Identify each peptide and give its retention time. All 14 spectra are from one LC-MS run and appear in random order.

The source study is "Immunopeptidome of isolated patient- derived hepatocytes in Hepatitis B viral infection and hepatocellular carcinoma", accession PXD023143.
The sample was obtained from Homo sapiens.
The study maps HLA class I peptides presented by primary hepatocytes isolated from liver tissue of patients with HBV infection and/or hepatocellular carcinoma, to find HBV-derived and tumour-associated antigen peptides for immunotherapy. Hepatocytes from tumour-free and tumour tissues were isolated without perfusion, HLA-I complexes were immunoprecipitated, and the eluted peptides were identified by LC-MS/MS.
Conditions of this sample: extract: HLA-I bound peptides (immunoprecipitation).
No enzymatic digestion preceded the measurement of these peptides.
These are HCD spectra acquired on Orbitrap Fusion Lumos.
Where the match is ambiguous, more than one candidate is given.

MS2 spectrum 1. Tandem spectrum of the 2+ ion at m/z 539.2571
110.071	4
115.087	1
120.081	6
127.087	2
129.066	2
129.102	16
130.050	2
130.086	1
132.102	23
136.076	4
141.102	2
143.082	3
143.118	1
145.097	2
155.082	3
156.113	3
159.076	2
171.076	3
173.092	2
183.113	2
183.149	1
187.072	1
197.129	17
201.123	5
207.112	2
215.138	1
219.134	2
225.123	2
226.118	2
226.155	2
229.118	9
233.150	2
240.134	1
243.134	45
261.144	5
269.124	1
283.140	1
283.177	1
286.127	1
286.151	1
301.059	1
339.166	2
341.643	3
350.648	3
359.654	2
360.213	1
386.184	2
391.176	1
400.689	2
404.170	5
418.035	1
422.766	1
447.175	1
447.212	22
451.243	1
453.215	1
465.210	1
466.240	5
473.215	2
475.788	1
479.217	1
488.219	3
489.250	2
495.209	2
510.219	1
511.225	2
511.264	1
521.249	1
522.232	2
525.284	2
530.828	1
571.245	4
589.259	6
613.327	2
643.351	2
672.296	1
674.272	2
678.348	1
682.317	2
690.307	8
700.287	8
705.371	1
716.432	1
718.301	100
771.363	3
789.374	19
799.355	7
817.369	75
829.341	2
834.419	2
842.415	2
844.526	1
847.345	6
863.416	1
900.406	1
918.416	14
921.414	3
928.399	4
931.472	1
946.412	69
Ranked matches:
1. ERDSTEVEI (high)
Fragment assignments:
718.301 → b6
817.369 → b7
946.412 → b8
243.134 → y2-H2O
132.102 → y1
789.374 → a7
918.416 → a8
229.118 → int(EV)
700.287 → b6-H2O
690.307 → a6
799.355 → b7-H2O
589.259 → b5
261.144 → y2
201.123 → int(EV-CO)
928.399 → b8-H2O
571.245 → b5-H2O
350.648 → b6-H2O^2+
359.654 → b6^2+
269.124 → b2-NH3
286.151 → b2
286.127 → b5-H2O^2+
360.213 → y3
RT: 43.2 min

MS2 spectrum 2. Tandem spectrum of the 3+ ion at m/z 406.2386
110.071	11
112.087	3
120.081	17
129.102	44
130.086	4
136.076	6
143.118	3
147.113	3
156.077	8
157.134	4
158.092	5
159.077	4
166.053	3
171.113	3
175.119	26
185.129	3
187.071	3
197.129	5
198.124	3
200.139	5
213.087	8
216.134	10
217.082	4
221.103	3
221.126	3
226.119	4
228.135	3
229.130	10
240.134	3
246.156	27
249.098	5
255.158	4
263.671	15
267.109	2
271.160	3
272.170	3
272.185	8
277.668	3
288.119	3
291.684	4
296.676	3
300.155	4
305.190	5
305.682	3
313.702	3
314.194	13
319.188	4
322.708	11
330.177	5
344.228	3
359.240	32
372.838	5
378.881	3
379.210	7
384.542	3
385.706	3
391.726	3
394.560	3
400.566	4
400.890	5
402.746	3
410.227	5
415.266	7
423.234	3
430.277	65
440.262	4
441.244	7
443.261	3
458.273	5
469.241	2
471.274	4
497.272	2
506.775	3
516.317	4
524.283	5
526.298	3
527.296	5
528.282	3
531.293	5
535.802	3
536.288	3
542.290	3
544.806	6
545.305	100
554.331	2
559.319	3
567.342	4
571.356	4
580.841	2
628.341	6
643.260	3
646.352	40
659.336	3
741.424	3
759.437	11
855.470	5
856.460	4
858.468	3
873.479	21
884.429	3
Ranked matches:
1. KSKNLTDAIAR (high)
Fragment assignments:
545.305 → y5
430.277 → y4
646.352 → y6
359.240 → y3
246.156 → y2
175.119 → y1
873.479 → y8
759.437 → y7
229.130 → y2-NH3
216.134 → b2
441.244 → b4-NH3
628.341 → y6-H2O
544.806 → y10^2+
158.092 → y1-NH3
527.296 → y5-H2O
855.470 → y8-H2O
458.273 → b4
200.139 → int(NL-CO)
330.177 → int(SKN)
440.262 → b4-H2O
159.077 → int(DA-CO)
157.134 → int(AI-CO)
856.460 → y8-NH3
571.356 → b5
400.566 → parent-NH3^3+
217.082 → int(TD)
300.155 → int(DAI)
528.282 → y5-NH3
535.802 → y10-H2O^2+
536.288 → y10-NH3^2+
198.124 → b2-H2O
185.129 → int(AI)
187.071 → int(DA)
228.135 → int(NL)
858.468 → b8
221.126 → b4-NH3^2+
112.087 → imm. R-NH3
344.228 → b3
385.706 → b7-NH3^2+
277.668 → b5-NH3^2+
741.424 → y7-H2O
288.119 → int(TDA)
443.261 → int(SKNL)
554.331 → b5-NH3
RT: 30.6 min

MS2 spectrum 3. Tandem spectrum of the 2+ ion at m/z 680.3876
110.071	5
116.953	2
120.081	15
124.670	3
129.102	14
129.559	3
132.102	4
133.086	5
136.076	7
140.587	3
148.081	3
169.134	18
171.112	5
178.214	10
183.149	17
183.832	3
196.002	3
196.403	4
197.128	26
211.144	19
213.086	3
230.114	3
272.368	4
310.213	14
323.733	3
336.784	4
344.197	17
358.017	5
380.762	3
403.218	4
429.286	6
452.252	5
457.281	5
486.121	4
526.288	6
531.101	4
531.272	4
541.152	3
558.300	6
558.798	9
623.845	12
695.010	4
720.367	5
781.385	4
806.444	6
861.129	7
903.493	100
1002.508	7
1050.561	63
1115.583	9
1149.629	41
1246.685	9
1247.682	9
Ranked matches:
1. LPVFPFREELL (high)
Fragment assignments:
903.493 → y7
1050.561 → y8
1149.629 → y9
197.128 → int(PV)
211.144 → b2
169.134 → int(PV-CO)
344.197 → int(PVF)
183.149 → a2
120.081 → imm. F
310.213 → b3
623.845 → y10^2+
1247.682 → y10 isotope
1115.583 → b9
1246.685 → y10
558.300 → b9^2+
806.444 → y6
429.286 → a4
457.281 → b4
452.252 → y7^2+
132.102 → y1
RT: 91.4 min

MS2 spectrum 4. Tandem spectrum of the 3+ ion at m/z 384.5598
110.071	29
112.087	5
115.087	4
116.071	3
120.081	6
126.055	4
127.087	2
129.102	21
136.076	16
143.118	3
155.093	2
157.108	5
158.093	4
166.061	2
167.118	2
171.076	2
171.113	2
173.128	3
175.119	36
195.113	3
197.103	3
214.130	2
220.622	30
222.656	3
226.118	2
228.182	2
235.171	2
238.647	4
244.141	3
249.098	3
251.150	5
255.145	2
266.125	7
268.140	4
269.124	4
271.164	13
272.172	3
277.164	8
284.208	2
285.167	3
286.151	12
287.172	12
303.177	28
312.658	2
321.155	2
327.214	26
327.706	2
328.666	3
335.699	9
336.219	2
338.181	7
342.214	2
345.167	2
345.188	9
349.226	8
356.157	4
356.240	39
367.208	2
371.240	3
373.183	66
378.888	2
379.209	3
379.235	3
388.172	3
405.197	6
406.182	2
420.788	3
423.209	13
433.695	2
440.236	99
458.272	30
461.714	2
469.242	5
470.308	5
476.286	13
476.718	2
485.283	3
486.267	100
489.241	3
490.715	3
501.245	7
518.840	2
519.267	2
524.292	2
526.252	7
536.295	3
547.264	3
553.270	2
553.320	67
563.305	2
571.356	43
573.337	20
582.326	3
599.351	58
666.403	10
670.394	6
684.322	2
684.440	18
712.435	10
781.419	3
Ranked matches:
1. RSELIIHQR (high)
Fragment assignments:
486.267 → b4
440.236 → y3
553.320 → y4
373.183 → b3
599.351 → b5
571.356 → a5
175.119 → y1
220.622 → y3^2+
458.272 → a4
110.071 → imm. H
303.177 → y2
684.440 → a6
423.209 → y3-NH3
286.151 → y2-NH3
666.403 → y5
712.435 → b6
345.188 → a3
277.164 → y4^2+
266.125 → int(HQ)
251.150 → int(IH)
469.242 → b4-NH3
112.087 → imm. R-NH3
157.108 → y1-H2O
356.157 → b3-NH3
158.093 → y1-NH3
536.295 → y4-NH3
582.326 → b5-NH3
379.209 → int(IHQ)
244.141 → b2
285.167 → y2-H2O
378.888 → parent-NH3^3+
RT: 28.7 min

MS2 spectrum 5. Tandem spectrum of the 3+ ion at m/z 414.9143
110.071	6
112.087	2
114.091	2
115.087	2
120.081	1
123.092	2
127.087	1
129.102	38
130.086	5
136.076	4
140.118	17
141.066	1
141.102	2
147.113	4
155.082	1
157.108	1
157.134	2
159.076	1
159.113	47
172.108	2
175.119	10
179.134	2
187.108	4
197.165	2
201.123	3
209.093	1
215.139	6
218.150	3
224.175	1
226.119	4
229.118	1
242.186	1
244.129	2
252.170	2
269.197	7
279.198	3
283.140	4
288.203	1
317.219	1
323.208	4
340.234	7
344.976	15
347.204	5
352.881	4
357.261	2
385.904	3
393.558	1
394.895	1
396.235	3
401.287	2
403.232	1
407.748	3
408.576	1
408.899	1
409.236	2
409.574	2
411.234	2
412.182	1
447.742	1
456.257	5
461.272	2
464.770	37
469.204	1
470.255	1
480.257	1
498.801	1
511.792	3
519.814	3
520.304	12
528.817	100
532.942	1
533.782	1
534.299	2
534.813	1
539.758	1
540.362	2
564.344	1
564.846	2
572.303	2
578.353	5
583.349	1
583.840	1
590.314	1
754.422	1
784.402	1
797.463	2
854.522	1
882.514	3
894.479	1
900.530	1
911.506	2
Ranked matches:
1. SVKNQERILR (high)
Fragment assignments:
528.817 → y8^2+
159.113 → a2
464.770 → y7^2+
520.304 → y8-NH3^2+
175.119 → y1
578.353 → y9^2+
456.257 → y7-NH3^2+
352.881 → y8^3+
187.108 → b2
385.904 → y9^3+
407.748 → y6^2+
519.814 → y8-H2O^2+
279.198 → y4^2+
911.506 → y7-NH3
112.087 → imm. R-NH3
409.574 → parent-NH3^3+ isotope
409.236 → parent-NH3^3+
401.287 → y3
540.362 → y4-NH3
411.234 → b4-H2O
797.463 → y6-NH3
157.108 → y1-H2O
288.203 → y2
534.813 → b9^2+
RT: 24.9 min

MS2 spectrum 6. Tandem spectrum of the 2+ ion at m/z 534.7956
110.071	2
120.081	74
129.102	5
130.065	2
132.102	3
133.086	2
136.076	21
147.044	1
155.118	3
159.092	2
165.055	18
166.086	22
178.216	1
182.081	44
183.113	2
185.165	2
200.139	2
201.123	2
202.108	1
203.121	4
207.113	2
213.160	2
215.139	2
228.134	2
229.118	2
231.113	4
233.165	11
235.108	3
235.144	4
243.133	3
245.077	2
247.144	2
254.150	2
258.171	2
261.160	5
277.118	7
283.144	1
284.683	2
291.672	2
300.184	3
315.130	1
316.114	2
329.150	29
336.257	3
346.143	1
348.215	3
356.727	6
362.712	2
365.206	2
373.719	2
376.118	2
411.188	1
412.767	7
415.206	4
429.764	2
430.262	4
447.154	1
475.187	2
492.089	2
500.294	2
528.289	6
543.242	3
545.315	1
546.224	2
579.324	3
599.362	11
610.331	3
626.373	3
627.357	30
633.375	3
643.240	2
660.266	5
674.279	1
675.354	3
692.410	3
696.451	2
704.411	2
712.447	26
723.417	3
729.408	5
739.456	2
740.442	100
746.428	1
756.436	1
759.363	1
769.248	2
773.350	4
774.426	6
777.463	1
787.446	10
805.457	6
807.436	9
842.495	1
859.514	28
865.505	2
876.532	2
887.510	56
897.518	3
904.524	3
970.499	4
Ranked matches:
1. GNSRLVLFY (high)
Fragment assignments:
740.442 → b7
120.081 → imm. F
887.510 → b8
182.081 → y1
627.357 → b6
329.150 → y2
859.514 → a8
712.447 → a7
136.076 → imm. Y
233.165 → int(LF-CO)
599.362 → a6
528.289 → b5
261.160 → int(LF)
415.206 → b4
610.331 → b6-NH3
897.518 → y7
723.417 → b7-NH3
213.160 → int(LV)
185.165 → int(LV-CO)
500.294 → a5
RT: 72.0 min

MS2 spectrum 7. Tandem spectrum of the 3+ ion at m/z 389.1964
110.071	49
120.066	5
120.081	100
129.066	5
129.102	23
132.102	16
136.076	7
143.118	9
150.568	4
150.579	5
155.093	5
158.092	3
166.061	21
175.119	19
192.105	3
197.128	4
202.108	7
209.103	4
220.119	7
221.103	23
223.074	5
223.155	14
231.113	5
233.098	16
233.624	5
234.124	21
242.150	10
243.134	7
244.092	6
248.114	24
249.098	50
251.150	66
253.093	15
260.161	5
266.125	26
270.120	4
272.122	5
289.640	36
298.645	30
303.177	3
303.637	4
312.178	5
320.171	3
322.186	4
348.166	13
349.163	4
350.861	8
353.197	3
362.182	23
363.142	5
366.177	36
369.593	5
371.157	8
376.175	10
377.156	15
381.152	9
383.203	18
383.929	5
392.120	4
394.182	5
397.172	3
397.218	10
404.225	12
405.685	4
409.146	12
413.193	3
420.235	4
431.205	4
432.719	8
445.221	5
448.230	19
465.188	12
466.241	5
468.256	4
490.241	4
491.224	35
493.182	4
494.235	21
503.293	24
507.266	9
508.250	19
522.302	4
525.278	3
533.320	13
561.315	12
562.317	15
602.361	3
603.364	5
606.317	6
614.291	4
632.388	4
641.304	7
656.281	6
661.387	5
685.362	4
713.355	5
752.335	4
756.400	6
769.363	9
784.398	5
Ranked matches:
1. LHDQFQHQL (high)
Fragment assignments:
120.081 → imm. F
251.150 → b2
110.071 → imm. H
366.177 → b3
494.235 → b4
508.250 → y4-NH3
132.102 → y1
223.155 → a2
348.166 → b3-H2O
242.150 → y2-H2O
376.175 → b6-H2O^2+
397.218 → y3
507.266 → y4-H2O
769.363 → b6
381.152 → int(HDQ)
243.134 → y2-NH3
641.304 → b5
394.182 → int(QHQ)
466.241 → a4
260.161 → y2
752.335 → b6-NH3
525.278 → y4
413.193 → int(FQH)
RT: 39.3 min

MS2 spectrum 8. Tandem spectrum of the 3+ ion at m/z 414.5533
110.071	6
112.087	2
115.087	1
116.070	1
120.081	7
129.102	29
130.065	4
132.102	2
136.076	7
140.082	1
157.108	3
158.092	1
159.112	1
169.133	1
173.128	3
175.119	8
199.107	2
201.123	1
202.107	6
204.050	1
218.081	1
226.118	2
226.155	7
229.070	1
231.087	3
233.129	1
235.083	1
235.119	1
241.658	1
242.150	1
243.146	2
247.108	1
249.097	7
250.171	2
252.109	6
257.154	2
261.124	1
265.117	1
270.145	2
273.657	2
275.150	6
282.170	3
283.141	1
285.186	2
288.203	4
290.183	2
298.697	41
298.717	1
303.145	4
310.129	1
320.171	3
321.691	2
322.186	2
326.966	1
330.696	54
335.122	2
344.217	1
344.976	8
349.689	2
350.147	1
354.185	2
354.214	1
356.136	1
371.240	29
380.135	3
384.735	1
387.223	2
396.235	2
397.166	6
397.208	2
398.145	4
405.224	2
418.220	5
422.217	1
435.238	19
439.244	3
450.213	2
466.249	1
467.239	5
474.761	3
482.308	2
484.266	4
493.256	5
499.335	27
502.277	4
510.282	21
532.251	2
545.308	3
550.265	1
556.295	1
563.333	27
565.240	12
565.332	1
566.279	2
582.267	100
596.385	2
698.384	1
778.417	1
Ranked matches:
1. RYFDPKM(ox)LR (high)
Fragment assignments:
582.267 → b4
330.696 → y5^2+
298.697 → y5-CH4SO^2+
371.240 → y3-CH4SO
499.335 → y4-CH4SO
563.333 → y4
435.238 → y3
565.240 → b4-NH3
175.119 → y1
226.155 → int(PK)
120.081 → imm. F
136.076 → imm. Y
467.239 → b3
288.203 → y2
303.145 → b2-NH3
282.170 → y4^2+
320.171 → b2
157.108 → y1-H2O
439.244 → a3
450.213 → b3-NH3
112.087 → imm. R-NH3
273.657 → y4-NH3^2+
322.186 → y5-NH3^2+
250.171 → y4-CH4SO^2+
596.385 → y5-CH4SO
158.092 → y1-NH3
RT: 39.2 min

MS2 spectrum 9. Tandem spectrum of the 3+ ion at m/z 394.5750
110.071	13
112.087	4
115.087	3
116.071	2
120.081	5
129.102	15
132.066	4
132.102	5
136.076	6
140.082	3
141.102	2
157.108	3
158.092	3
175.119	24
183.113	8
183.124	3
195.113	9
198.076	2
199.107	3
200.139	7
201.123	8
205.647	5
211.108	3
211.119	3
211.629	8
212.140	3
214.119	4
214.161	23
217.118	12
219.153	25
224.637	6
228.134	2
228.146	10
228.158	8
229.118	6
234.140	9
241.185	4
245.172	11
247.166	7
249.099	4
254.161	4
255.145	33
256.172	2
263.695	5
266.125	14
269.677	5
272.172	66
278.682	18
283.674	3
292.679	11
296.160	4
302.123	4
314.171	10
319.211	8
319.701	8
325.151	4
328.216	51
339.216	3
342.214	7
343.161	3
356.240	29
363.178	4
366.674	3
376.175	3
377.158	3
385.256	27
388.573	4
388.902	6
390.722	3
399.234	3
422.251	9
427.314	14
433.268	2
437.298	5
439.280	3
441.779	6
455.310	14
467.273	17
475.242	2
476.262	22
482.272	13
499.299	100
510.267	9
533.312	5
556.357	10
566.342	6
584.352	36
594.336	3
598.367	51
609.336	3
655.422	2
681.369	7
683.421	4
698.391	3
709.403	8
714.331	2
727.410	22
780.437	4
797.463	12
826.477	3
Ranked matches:
1. RAKVEVNIPR (high)
Fragment assignments:
499.299 → y4
272.172 → y2
598.367 → y5
584.352 → b5
255.145 → y2-NH3
356.240 → b3
385.256 → y3
219.153 → b4-H2O^2+
175.119 → y1
727.410 → y6
427.314 → a4
455.310 → b4
482.272 → y4-NH3
797.463 → b7
292.679 → b5^2+
228.146 → b2
556.357 → a5
709.403 → y6-H2O
228.158 → b4^2+
201.123 → int(VE-CO)
200.139 → int(AK)
342.214 → b6^2+
229.118 → int(VE)
566.342 → b5-H2O
388.902 → parent-NH3^3+
437.298 → b4-H2O
214.119 → int(VN)
112.087 → imm. R-NH3
388.573 → parent-H2O^3+
683.421 → b6
325.151 → int(EVN-H2O)
254.161 → y2-H2O
780.437 → b7-NH3
157.108 → y1-H2O
390.722 → b7-NH3^2+
399.234 → b7^2+
343.161 → int(EVN)
211.108 → int(VE-H2O)
826.477 → y7
339.216 → b3-NH3
211.119 → b2-NH3
158.092 → y1-NH3
283.674 → b5-H2O^2+
655.422 → a6
228.134 → int(NI)
RT: 34.9 min

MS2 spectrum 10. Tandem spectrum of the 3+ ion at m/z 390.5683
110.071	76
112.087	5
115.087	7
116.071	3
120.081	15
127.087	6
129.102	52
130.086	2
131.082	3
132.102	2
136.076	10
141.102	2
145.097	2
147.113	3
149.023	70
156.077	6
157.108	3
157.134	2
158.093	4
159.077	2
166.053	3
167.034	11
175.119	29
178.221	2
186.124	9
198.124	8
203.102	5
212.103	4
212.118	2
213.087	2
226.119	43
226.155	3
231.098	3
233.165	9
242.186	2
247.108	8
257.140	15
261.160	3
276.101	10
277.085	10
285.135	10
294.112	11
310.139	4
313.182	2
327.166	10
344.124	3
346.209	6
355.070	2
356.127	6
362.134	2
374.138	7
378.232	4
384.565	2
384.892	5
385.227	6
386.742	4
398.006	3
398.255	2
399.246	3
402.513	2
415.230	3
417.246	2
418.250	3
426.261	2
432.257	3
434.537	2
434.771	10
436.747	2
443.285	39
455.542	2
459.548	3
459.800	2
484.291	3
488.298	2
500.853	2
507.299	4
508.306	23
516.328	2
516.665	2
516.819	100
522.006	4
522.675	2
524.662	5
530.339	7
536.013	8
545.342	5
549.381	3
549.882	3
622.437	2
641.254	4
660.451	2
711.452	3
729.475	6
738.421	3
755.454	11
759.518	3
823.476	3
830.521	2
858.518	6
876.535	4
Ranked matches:
1. HFLARLKER (high)
Fragment assignments:
516.819 → y8^2+
110.071 → imm. H
443.285 → y7^2+
175.119 → y1
508.306 → y8-NH3^2+
257.140 → a2
120.081 → imm. F
755.454 → y6-NH3
434.771 → y7-NH3^2+
285.135 → b2
233.165 → int(FL-CO)
385.227 → parent-NH3^3+ isotope
545.342 → y4
384.892 → parent-NH3^3+
112.087 → imm. R-NH3
378.232 → y6-NH3^2+
386.742 → y6^2+
158.093 → y1-NH3
261.160 → int(FL)
432.257 → y3
157.108 → y1-H2O
415.230 → y3-NH3
242.186 → int(LK)
313.182 → b5^2+
384.565 → parent-H2O^3+
488.298 → int(FLAR)
RT: 30.5 min

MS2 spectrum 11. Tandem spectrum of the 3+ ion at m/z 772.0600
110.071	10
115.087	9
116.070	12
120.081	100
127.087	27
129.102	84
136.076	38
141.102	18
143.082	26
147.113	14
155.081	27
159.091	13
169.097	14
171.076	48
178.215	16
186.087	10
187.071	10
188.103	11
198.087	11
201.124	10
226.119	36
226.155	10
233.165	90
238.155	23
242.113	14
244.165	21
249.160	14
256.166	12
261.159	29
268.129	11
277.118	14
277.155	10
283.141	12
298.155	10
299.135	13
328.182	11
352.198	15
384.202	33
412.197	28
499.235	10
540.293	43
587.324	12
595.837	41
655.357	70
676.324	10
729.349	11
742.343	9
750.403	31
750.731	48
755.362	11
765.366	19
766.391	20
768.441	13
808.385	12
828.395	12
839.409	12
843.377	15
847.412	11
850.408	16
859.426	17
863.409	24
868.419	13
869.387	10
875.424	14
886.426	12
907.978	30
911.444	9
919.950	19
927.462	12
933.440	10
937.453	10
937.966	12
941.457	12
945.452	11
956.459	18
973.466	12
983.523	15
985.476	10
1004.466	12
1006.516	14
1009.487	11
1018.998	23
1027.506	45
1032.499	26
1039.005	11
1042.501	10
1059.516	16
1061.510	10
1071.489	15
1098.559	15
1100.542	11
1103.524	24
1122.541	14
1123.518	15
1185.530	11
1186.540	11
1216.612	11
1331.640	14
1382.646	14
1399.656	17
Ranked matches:
1. FITAQNHGYALDNTLPAGWKP (high)
Fragment assignments:
120.081 → imm. F
233.165 → a2
655.357 → y6
1027.506 → y19^2+
540.293 → int(PAGWK)
136.076 → imm. Y
226.119 → int(PAG)
261.159 → b2
412.197 → int(PAGW)
1032.499 → b9
1103.524 → b10
1018.998 → y19-NH3^2+
244.165 → y2
766.391 → parent-NH3^3+
1098.559 → y10
983.523 → y9
1331.640 → b12
159.091 → imm. W
768.441 → y7
941.457 → y17^2+
116.070 → y1
328.182 → y6^2+
1216.612 → b11
110.071 → imm. H
226.155 → y2-H2O
RT: 69.4 min

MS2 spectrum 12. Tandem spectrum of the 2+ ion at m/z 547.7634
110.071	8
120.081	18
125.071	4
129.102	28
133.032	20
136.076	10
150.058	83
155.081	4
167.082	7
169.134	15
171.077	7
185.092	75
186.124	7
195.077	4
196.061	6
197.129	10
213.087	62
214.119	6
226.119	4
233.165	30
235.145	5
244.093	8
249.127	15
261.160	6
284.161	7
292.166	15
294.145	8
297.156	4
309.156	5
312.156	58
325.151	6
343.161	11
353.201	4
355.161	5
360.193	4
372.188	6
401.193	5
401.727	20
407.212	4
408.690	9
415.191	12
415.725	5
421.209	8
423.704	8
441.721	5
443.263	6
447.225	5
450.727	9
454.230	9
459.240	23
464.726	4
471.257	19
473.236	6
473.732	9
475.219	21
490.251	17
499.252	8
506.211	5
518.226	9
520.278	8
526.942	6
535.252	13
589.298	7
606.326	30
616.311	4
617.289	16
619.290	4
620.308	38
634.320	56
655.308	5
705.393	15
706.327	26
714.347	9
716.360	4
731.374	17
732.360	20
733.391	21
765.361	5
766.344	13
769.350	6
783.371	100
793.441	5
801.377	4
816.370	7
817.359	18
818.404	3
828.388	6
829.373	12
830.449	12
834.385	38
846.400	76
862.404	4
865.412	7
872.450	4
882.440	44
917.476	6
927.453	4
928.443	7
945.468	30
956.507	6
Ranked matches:
1. DPVYKENVM (high)
Fragment assignments:
783.371 → y6
150.058 → y1
846.400 → b7
185.092 → a2
213.087 → b2
312.156 → b3
882.440 → y7
620.308 → y5
945.468 → b8
475.219 → b4
732.360 → b6
471.257 → int(KENV)
490.251 → y8^2+
731.374 → int(PVYKEN)
169.134 → int(PV-CO)
292.166 → int(YK)
249.127 → y2
766.344 → y6-NH3
535.252 → int(YKEN)
415.191 → b7-NH3^2+
829.373 → b7-NH3
343.161 → int(ENV)
197.129 → int(PV)
136.076 → imm. Y
714.347 → b6-H2O
421.209 → int(YKE)
520.278 → int(VYKE)
244.093 → int(EN)
294.145 → b3-H2O
423.704 → b7^2+
186.124 → int(NV-CO)
865.412 → y7-NH3
284.161 → a3
928.443 → b8-NH3
828.388 → b7-H2O
325.151 → int(ENV-H2O)
917.476 → a8
214.119 → int(NV)
372.188 → int(KEN)
473.236 → b8^2+
447.225 → a4
441.721 → y7^2+
765.361 → y6-H2O
927.453 → b8-H2O
195.077 → b2-H2O
464.726 → b8-NH3^2+
360.193 → int(PVY)
818.404 → a7
RT: 46.3 min

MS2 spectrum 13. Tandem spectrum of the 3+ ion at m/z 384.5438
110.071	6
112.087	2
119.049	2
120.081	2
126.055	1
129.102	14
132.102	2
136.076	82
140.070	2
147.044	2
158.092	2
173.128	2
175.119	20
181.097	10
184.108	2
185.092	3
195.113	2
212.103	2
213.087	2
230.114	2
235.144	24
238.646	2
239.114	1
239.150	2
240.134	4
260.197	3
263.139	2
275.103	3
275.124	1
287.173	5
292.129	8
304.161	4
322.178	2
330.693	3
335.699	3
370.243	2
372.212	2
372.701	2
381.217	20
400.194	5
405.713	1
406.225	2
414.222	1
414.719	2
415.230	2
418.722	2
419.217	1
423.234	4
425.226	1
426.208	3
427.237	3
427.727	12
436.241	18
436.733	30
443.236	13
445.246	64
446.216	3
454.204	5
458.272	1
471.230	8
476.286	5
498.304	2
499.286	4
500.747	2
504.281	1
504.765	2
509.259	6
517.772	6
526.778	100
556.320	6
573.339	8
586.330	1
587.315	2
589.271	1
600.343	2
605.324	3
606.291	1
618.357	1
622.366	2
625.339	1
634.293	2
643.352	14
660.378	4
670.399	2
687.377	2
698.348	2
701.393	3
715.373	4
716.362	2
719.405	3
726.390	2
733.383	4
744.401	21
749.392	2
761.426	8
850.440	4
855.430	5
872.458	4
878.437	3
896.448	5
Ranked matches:
1. VYQTSLRER (high)
Fragment assignments:
526.778 → y8^2+
136.076 → imm. Y
445.246 → y7^2+
436.733 → y7-NH3^2+
235.144 → a2
744.401 → y6-NH3
381.217 → y6^2+
175.119 → y1
436.241 → y7-H2O^2+
643.352 → y5-NH3
443.236 → y3-NH3
761.426 → y6
292.129 → int(YQ)
517.772 → y8-H2O^2+
556.320 → y4-NH3
304.161 → y2
660.378 → y5
872.458 → y7-NH3
330.693 → y5^2+
372.212 → y6-H2O^2+
112.087 → imm. R-NH3
263.139 → b2
212.103 → int(QT-H2O)
372.701 → y6-NH3^2+
158.092 → y1-NH3
230.114 → int(QT)
322.178 → y5-NH3^2+
458.272 → int(TSLR)
RT: 29.2 min

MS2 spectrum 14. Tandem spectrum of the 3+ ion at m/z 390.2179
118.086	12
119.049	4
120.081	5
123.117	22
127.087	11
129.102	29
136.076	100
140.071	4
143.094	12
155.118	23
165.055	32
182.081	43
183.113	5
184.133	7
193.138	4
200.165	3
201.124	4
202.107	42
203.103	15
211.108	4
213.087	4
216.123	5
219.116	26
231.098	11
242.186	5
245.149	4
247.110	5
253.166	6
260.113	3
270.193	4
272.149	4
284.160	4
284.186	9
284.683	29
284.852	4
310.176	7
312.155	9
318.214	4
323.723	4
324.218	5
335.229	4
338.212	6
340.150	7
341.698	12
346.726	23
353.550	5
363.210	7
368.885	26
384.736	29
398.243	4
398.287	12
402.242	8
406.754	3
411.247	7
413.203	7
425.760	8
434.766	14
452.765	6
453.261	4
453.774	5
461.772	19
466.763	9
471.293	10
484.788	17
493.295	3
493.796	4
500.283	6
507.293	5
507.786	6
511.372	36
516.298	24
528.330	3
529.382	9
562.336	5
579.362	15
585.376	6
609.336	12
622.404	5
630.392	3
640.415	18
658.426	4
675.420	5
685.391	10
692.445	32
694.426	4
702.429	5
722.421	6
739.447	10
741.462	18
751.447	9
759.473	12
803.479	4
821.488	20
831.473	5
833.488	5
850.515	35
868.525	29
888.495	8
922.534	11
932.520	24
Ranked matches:
1. M(ox)VTEIRLKY (high)
Fragment assignments:
136.076 → imm. Y
182.081 → y1
511.372 → int(IRLK)
692.445 → y5
368.885 → parent-CH4SO^3+
219.116 → a2
346.726 → y5^2+
821.488 → y6
461.772 → y7^2+
579.362 → y4
398.287 → int(RLK)
922.534 → y7
402.242 → y6-H2O^2+
411.247 → y6^2+
310.176 → y2
413.203 → b4-CH4SO
338.212 → y5-NH3^2+
500.283 → int(TEIR)
452.765 → y7-H2O^2+
562.336 → y4-NH3
183.113 → b2-CH4SO
675.420 → y5-NH3
247.110 → b2
284.160 → b3-CH4SO
803.479 → y6-H2O
453.261 → y7-NH3^2+
RT: 49.1 min